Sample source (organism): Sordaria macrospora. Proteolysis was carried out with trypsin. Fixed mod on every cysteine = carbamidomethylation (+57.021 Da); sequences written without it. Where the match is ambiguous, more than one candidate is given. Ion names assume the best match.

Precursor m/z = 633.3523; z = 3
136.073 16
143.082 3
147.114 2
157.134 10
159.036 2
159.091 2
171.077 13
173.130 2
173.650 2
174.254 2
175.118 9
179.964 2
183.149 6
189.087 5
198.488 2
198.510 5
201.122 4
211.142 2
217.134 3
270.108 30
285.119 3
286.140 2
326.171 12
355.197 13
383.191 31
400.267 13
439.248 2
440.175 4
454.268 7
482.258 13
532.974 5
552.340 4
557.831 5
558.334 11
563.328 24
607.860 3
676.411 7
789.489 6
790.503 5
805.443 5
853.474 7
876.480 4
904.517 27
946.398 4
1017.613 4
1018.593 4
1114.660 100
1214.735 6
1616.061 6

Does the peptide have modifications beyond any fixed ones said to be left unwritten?
No reportable modification.

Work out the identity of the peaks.
y1 (175.12); y3 (400.27); y4 (563.33); y5 (676.41); y6 (789.49); y7 (904.52); y8 (1017.61); y9 (1114.66); y9(2+) (557.83); b2 (189.09); b2-H2O (171.08); b3-H2O (285.12); b5-NH3 (440.18); int PI-CO (183.15); int PI (211.14); int PGD (270.11); int GDL (286.14); int PID (326.17); int PGDL (383.19); int PGDLV (482.26); int PIDLL (552.34)

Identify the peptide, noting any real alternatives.
STNPGDLVPIDLLYPKR (0.99)

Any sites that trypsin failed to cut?
1, C-terminal to K16.

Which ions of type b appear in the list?
b2.